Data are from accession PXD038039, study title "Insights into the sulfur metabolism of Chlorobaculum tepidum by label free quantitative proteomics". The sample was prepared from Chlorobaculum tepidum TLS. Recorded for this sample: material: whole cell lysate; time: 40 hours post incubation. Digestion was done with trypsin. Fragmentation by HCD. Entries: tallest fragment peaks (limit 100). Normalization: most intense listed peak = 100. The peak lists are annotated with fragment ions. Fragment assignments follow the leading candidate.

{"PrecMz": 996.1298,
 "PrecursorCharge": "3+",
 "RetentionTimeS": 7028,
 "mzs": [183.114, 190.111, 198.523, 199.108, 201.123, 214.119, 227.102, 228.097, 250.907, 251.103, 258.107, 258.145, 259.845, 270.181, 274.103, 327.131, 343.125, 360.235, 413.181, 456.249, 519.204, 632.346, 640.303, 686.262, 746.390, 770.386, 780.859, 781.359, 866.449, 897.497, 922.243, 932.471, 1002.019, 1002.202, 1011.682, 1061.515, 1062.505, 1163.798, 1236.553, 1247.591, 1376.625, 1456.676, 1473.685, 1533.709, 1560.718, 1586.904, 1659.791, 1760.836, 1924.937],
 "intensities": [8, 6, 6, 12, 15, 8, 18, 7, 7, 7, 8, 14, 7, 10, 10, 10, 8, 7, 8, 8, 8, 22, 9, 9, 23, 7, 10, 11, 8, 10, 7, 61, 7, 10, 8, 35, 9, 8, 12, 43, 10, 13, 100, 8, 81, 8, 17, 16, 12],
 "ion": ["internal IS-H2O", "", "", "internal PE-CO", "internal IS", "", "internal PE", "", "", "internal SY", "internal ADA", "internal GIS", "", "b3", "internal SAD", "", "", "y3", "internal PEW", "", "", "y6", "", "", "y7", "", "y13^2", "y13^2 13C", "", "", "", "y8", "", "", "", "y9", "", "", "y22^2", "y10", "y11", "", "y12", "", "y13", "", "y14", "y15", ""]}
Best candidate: VGISSADASSTSYTVSPEWEWNSANGKR (90%)
Mods: none; Elemental formula: C128H192N36O47; Bond coverage: 13 of 27; Organism: Chlorobaculum tepidum; Residues whose order the peaks leave open: V1-I3, S4-A6, D7-Y13, S23-N25, G26-R28